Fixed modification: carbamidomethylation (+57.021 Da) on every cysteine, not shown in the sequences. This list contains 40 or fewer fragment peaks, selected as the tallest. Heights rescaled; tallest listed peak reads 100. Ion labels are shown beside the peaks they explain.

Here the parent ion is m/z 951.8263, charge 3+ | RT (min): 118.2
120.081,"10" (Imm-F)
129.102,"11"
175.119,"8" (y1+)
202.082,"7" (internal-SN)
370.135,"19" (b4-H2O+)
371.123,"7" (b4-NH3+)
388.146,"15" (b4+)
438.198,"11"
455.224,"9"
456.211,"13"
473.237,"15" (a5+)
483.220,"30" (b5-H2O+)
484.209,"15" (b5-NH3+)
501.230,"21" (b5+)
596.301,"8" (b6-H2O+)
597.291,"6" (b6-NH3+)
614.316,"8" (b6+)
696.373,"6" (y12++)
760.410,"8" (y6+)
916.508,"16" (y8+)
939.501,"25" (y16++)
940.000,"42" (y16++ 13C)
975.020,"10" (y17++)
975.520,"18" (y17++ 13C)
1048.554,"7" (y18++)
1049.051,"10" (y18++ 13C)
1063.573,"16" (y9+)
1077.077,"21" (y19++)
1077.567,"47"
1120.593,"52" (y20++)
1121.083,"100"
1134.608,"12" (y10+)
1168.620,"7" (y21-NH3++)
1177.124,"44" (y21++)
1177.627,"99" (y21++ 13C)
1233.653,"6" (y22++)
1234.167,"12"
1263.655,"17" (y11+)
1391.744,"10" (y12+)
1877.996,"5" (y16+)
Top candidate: EGSNILSGFAPEFLKEAFGVNMQIVR
How sure: almost certain
PTMs: none | Matched intensity: 75% | Neutral mass: 2852.457 Da | Peptide ends: one end was not made by the enzyme | Order not shown by the fragments: E1-N4, P11-L14, G19-V20, N21-V25

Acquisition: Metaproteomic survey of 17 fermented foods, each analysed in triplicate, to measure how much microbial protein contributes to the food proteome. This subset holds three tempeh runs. Sample conditions: material: tempeh; extract: SDS lysate, S-Trap tryptic peptides. Proteolysis: trypsin. Precursors were fragmented using HCD; instrument: Orbitrap Exploris 480.